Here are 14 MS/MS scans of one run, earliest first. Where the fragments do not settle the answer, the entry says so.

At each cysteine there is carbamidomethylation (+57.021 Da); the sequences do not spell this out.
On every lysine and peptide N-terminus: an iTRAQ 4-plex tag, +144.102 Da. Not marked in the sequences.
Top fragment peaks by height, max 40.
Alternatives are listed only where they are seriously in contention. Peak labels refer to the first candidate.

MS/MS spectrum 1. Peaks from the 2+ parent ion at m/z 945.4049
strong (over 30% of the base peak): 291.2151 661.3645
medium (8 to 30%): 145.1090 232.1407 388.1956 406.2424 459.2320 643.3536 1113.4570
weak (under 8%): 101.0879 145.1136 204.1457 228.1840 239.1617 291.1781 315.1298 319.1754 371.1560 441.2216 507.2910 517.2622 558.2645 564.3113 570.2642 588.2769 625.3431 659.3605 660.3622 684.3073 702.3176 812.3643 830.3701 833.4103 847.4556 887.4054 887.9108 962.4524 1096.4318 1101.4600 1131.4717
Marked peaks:
291.2151,y1
406.2424,y2
507.2910,y3
564.3113,y4
661.3645,y5
833.4103,y7
962.4524,y8
232.1407,b1
319.1754,b2
643.3536,y5-H2O
388.1956,b3-H3PO4
459.2320,b4-H3PO4
588.2769,b5-H3PO4
702.3176,b6-H3PO4
830.3701,b7-H3PO4
1131.4717,b10-H3PO4
204.1457,a1
291.1781,a2
315.1298,int AEN
371.1560,int DPGT
145.1090,cleaved tag
Match: SSS[Phospho]AENQEGDPGTDK
Confidence: fairly confident
PTMs: phosphorylation on S3; Elemental formula: C66[13C]6H117N20[15N]2O35P; Matched intensity: 81%; Protein's organism: Mus musculus

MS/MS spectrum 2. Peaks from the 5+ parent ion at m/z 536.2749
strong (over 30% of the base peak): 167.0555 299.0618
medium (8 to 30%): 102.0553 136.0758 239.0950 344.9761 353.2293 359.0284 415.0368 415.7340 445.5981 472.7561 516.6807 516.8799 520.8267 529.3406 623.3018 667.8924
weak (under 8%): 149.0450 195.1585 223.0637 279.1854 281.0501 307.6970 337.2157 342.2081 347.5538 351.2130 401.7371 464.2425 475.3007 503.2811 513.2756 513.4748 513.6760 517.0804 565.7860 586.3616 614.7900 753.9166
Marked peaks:
475.3007,y3
529.3406,y7^2+
353.2293,y7^3+
586.3616,y8^2+
667.8924,y9^2+
445.5981,y9^3+
753.9166,y11^2+
520.8267,y7-NH3^2+
279.1854,b3-H3PO4^2+
307.6970,b4-H3PO4^2+
351.2130,b5-H3PO4^2+
415.7340,b6-H3PO4^2+
472.7561,b7-H3PO4^2+
565.7860,b9-H3PO4^2+
623.3018,b10-H3PO4^2+
516.6807,prec-H3PO4^5+
102.0553,imm. E
136.0758,imm. Y
516.8799,prec-H3PO4^5+ 13C
517.0804,prec-H3PO4^5+ 13C2
Match: KAS[Phospho]GSENEGDYNPGRKPSK
Confidence: fairly confident
PTMs: phosphorylation on S3; Elemental formula: C99[13C]12H182N31[15N]4O39P; Matched intensity: 46%; Protein's organism: Mus musculus

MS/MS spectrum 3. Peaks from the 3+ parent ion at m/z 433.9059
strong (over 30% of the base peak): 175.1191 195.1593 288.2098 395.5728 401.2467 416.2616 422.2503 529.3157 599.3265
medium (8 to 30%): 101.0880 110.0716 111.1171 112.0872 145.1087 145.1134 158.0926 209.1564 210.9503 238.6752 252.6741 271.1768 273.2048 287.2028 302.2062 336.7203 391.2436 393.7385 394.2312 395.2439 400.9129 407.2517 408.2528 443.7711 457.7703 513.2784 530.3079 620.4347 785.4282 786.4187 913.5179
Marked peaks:
175.1191,y1
416.2616,y4
530.3079,y5
209.1564,b1^2+
252.6741,b2^2+
302.2062,b3^2+
158.0926,y1-NH3
271.1768,y2-NH3
513.2784,y5-NH3
599.3265,y6-H3PO4
785.4282,y8-H3PO4
336.7203,b4-H3PO4^2+
393.7385,b5-H3PO4^2+
422.2503,b6-H3PO4^2+
457.7703,b7-H3PO4^2+
401.2467,prec-H3PO4^3+
112.0872,imm. R-NH3
145.1087,cleaved tag
Match: KSVS[Phospho]NGALR
Confidence: confident
PTMs: phosphorylation on S4; Elemental formula: C46[13C]6H95N16[15N]2O18P; Matched intensity: 59%

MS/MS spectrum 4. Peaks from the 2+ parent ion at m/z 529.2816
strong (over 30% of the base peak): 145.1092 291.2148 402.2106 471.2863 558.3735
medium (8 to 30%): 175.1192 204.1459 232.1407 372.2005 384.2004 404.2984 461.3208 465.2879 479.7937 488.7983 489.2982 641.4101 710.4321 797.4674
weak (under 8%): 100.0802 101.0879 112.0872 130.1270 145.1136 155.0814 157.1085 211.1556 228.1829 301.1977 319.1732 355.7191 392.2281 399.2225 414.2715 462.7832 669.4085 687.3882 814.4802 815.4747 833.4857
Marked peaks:
291.2148,y1
404.2984,y2
461.3208,y3
558.3735,y4
232.1407,b1
319.1732,b2
641.4101,y5-H3PO4
402.2106,b3-H3PO4
204.1459,a1
155.0814,int PG
145.1092,cleaved tag
Match: SST[Phospho]PGLK
Confidence: confident
PTMs: phosphorylation on T3; Elemental formula: C37[13C]6H77N10[15N]2O16P; Matched intensity: 58%; Protein's organism: Mus musculus

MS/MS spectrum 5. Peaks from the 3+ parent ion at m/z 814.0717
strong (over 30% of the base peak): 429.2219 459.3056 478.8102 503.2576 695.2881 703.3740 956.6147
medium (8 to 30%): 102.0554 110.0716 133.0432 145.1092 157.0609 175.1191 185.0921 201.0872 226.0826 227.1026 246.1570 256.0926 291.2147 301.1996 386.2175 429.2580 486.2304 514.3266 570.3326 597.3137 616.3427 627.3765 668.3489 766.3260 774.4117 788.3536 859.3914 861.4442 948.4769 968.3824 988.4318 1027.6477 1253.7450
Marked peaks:
291.2147,y1
459.3056,y3
956.6147,y6
478.8102,y6^2+
1027.6477,y7
514.3266,y7^2+
1253.7450,y9
627.3765,y9^2+
246.1570,b1
570.3326,y4-NH3
386.2175,b3-H3PO4
788.3536,b7-H3PO4
859.3914,b8-H3PO4
988.4318,b9-H3PO4
102.0554,imm. E
145.1092,cleaved tag
Match: TAS[Phospho]EGSEAETPEAPKQPAK
Confidence: fairly confident
Runners-up: TASEGS[Phospho]EAETPEAPKQPAK, doubtful
The site of the modification is ambiguous.
PTMs: phosphorylation on S3; Elemental formula: C92[13C]9H167N25[15N]3O39P; Matched intensity: 40%; Protein's organism: Mus musculus

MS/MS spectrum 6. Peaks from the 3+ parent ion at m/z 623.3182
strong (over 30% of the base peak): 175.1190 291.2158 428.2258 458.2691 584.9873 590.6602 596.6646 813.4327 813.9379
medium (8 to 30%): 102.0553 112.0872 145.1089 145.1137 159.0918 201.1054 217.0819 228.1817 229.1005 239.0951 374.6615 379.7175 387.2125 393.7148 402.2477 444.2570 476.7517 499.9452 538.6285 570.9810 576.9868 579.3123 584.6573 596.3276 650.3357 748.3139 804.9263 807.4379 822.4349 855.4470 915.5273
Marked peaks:
175.1190,y1
915.5273,y6
458.2691,y6^2+
444.2570,b3
393.7148,b6^2+
855.4470,b7-H3PO4
428.2258,b7-H3PO4^2+
476.7517,b8-H3PO4^2+
590.6602,prec-H3PO4^3+
102.0553,imm. E
112.0872,imm. R-NH3
159.0918,imm. W
145.1089,cleaved tag
Match: EAVREGS[Phospho]PANWKR
Confidence: fairly confident
PTMs: phosphorylation on S7; Elemental formula: C72[13C]6H127N24[15N]2O25P; Matched intensity: 45%; Protein's organism: Mus musculus

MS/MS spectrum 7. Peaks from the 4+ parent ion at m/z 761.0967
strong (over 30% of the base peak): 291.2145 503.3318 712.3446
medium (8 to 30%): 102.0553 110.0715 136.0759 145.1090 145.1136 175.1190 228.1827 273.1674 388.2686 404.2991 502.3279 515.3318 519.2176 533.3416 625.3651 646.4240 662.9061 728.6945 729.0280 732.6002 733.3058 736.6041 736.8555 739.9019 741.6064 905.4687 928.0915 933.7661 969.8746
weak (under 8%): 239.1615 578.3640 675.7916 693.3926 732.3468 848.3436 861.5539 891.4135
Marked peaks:
291.2145,y1
404.2991,y2
533.3416,y3
646.4240,y4
503.3318,y6^2+
625.3651,y8^2+
739.9019,y10^2+
273.1674,b1
515.3318,y3-H2O
675.7916,b11-H3PO4^2+
733.3058,b12-H3PO4^2+
969.8746,b16-H3PO4^2+
736.6041,prec-H3PO4^4+
102.0553,imm. E
136.0759,imm. Y
145.1090,cleaved tag
736.8555,prec-H3PO4^4+ 13C
Match: QNGSNDS[Phospho]DRYSDNDEDSKIELK
Confidence: doubtful
Runners-up: QNGSNDSDRYS[Phospho]DNDEDSKIELK, doubtful; QNGS[Phospho]NDSDRYSDNDEDSKIELK, doubtful
The site of the modification is ambiguous.
Protein's organism: Mus musculus

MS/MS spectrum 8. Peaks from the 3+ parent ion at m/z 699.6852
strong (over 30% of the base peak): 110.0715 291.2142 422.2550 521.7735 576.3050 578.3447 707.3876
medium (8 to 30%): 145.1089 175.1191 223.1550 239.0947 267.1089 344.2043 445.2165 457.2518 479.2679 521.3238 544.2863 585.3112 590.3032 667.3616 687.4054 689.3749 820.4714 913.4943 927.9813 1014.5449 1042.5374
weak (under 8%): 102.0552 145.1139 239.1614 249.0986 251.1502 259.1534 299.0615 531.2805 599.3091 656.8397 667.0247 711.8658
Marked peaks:
291.2142,y1
422.2550,y2
521.3238,y3
578.3447,y4
707.3876,y5
820.4714,y6
479.2679,y7^2+
656.8397,y10^2+
259.1534,b1
689.3749,y5-H2O
599.3091,y9-H2O^2+
687.4054,b4-H3PO4
344.2043,b4-H3PO4^2+
913.4943,b6-H3PO4
457.2518,b6-H3PO4^2+
1042.5374,b7-H3PO4
521.7735,b7-H3PO4^2+
590.3032,b8-H3PO4^2+
667.0247,prec-H3PO4^3+
223.1550,int HL-CO
249.0986,int EH-H2O
251.1502,int HL
267.1089,int EH
102.0552,imm. E
110.0715,imm. H
145.1089,cleaved tag
Match: NSKS[Phospho]PEEHLEGVMK
Confidence: leaning
Runners-up: NS[Phospho]KSPEEHLEGVMK, doubtful
The site of the modification is ambiguous.
Protein's organism: Mus musculus

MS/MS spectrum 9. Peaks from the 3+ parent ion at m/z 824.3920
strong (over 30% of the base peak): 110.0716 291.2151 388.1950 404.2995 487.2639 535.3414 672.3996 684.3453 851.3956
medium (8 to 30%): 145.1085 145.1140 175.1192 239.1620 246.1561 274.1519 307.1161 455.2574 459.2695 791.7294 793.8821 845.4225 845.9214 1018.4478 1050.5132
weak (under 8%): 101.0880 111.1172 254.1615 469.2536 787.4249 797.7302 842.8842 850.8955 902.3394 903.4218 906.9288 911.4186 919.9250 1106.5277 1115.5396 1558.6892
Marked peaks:
291.2151,y1
404.2995,y2
535.3414,y3
672.3996,y4
787.4249,y5
845.4225,y12^2+
274.1519,b1
388.1950,b2
487.2639,b3
1050.5132,y16-H3PO4^2+
469.2536,b3-H2O
684.3453,b5-H3PO4
1018.4478,b7-NH3
793.8821,b12-H3PO4^2+
851.3956,b13-H3PO4^2+
919.9250,b14-H3PO4^2+
246.1561,a1
459.2695,a3
791.7294,prec-H3PO4^3+
254.1615,int PR
110.0716,imm. H
145.1085,cleaved tag
845.9214,y12^2+ 13C
Match: ENVQS[Phospho]PRYLEEDDHMIK
Confidence: confident
PTMs: phosphorylation on S5; Elemental formula: C97[13C]6H164N27[15N]2O37PS; Matched intensity: 84%; Protein's organism: Mus musculus

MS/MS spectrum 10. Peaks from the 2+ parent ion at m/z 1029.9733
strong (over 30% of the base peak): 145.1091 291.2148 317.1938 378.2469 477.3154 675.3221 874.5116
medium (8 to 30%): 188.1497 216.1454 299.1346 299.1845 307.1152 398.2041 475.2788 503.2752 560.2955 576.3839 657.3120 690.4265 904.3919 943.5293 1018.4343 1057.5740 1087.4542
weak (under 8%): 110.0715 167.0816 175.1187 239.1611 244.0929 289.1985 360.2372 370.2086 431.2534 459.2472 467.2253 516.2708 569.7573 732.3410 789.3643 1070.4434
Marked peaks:
291.2148,y1
378.2469,y2
477.3154,y3
576.3839,y4
690.4265,y5
874.5116,y7
216.1454,b1
317.1938,b2
503.2752,b3
560.2955,b4
675.3221,b5
732.3410,b6
789.3643,b7
904.3919,b8
1018.4343,b9
360.2372,y2-H2O
943.5293,y8-H3PO4
1057.5740,y9-H3PO4
299.1845,b2-H2O
657.3120,b5-H2O
1087.4542,b10-H3PO4
188.1497,a1
289.1985,a2
475.2788,a3
299.1346,int PSN
398.2041,int PSNV
145.1091,cleaved tag
Match: ATWGDGGDNS[Phospho]PSNVVSK
Confidence: confident
PTMs: phosphorylation on S10; Elemental formula: C78[13C]6H132N23[15N]2O33P; Matched intensity: 88%; Protein's organism: Mus musculus

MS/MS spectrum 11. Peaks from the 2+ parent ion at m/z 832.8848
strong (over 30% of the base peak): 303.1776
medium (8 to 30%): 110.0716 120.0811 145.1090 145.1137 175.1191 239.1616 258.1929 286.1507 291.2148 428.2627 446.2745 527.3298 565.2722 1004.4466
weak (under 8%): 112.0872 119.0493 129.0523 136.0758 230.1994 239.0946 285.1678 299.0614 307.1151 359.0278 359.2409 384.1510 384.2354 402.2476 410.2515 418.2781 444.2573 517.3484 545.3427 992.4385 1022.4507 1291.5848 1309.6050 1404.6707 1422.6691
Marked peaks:
175.1191,y1
303.1776,y2
565.2722,y4
258.1929,b1
359.2409,b2
446.2745,b3
545.3427,b4
285.1678,y2-H2O
286.1507,y2-NH3
1022.4507,y9-H3PO4
1309.6050,y12-H3PO4
428.2627,b3-H2O
527.3298,b4-H2O
230.1994,a1
418.2781,a3
517.3484,a4
112.0872,imm. R-NH3
120.0811,imm. F
145.1090,cleaved tag
Match: LTSVSS[Phospho]SVDFDQR
Confidence: tentative
Runners-up: LTSVSSS[Phospho]VDFDQR, doubtful; LTSVS[Phospho]SSVDFDQR, doubtful
The site of the modification is ambiguous.
Protein's organism: Mus musculus

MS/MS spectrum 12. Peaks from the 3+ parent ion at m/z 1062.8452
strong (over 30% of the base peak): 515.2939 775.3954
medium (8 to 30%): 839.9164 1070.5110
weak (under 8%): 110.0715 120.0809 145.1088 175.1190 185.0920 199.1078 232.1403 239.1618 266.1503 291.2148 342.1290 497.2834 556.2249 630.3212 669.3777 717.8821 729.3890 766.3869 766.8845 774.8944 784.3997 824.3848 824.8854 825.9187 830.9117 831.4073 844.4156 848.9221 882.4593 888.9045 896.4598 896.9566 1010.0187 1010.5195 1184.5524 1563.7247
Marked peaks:
175.1190,y1
232.1403,y2
515.2939,y5
630.3212,y6
729.3890,y7
844.4156,y8
1070.5110,y10
1184.5524,y11
824.3848,b11^2+
888.9045,b12^2+
497.2834,y5-H2O
717.8821,b10-H3PO4^2+
775.3954,b11-H3PO4^2+
839.9164,b12-H3PO4^2+
896.4598,b13-H3PO4^2+
1010.0187,b15-H3PO4^2+
185.0920,int PS
342.1290,int PED
556.2249,int PEDVD
120.0809,imm. F
145.1088,cleaved tag
824.8854,b11^2+ 13C
896.9566,b13-H3PO4^2+ 13C
Match: KNSRVTFS[Phospho]EDDEIINPEDVDPSVGR
Confidence: tentative
Runners-up: KNS[Phospho]RVTFSEDDEIINPEDVDPSVGR, doubtful; KNSRVT[Phospho]FSEDDEIINPEDVDPSVGR, doubtful
The site of the modification is ambiguous.
Protein's organism: Mus musculus

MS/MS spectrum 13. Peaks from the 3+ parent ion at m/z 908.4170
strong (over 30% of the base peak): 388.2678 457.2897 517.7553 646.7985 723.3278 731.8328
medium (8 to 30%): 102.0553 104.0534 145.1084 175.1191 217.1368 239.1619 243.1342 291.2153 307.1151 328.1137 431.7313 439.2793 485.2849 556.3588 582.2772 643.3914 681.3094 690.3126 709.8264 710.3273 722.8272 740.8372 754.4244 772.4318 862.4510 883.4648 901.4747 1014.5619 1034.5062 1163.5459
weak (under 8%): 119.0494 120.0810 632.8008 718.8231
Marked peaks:
291.2153,y1
388.2678,y2
862.4510,b6
431.7313,b6^2+
1034.5062,b8
517.7553,b8^2+
1163.5459,b9
582.2772,b9^2+
646.7985,b10^2+
690.3126,b11^2+
740.8372,b12^2+
457.2897,y3-H3PO4
556.3588,y4-H3PO4
643.3914,y5-H3PO4
772.4318,y6-H3PO4
1014.5619,y8-H3PO4
681.3094,b11-H2O^2+
731.8328,b12-H2O^2+
243.1342,int LE
102.0553,imm. E
104.0534,imm. M
120.0810,imm. F
145.1084,cleaved tag
Match: DRFGLEGDEESTMLEESVS[Phospho]PK
Confidence: confident
PTMs: phosphorylation on S19; Elemental formula: C106[13C]6H180N27[15N]2O45PS; Matched intensity: 72%; Protein's organism: Mus musculus

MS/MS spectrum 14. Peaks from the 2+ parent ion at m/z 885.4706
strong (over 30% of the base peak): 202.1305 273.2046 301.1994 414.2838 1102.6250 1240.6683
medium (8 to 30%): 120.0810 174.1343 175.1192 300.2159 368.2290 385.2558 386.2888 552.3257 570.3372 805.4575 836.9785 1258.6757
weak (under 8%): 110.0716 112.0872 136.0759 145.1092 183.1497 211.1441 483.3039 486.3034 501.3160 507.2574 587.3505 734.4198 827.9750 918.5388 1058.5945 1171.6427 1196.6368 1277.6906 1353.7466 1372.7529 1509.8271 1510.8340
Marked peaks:
175.1192,y1
385.2558,y3
486.3034,y4
587.3505,y5
734.4198,y6
805.4575,y7
918.5388,y8
1102.6250,y10
202.1305,b1
301.1994,b2
414.2838,b3
501.3160,b4
368.2290,y3-NH3
1171.6427,y11-H3PO4
1258.6757,y12-H3PO4
483.3039,b4-H2O
570.3372,b5-H3PO4
174.1343,a1
273.2046,a2
386.2888,a3
183.1497,int PI-CO
211.1441,int PI
112.0872,imm. R-NH3
120.0810,imm. F
145.1092,cleaved tag
Match: GVLSS[Phospho]PSLAFTTPIR
Confidence: confident
PTMs: phosphorylation on S5; Elemental formula: C74[13C]3H129N19[15N]O25P; Matched intensity: 77%; Protein's organism: Mus musculus

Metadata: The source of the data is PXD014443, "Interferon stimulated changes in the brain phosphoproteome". This one is from Mus musculus. Peptides were generated by digestion with trypsin. The instrument was Q Exactive.